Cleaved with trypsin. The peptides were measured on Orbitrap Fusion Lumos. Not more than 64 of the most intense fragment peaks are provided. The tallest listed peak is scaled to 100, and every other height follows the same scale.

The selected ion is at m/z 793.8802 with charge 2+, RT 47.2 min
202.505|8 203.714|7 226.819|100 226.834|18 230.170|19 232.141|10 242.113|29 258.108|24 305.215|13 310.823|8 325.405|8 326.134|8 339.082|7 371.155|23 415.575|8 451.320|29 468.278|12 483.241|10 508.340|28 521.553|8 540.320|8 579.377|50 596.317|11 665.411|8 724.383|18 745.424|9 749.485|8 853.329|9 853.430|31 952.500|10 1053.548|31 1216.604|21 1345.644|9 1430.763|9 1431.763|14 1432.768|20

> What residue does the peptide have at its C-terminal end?
Arginine, R.

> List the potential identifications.
  (+42.01)-AQEYTVEQLNHGR [confident]

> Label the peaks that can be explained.
232.141 = y2 | 242.113 = b2 | 371.155 = b3 | 483.241 = y4 | 596.317 = y5 | 724.383 = y6 | 853.430 = y7 | 952.500 = y8 | 1053.548 = y9 | 1216.604 = y10 | 1345.644 = y11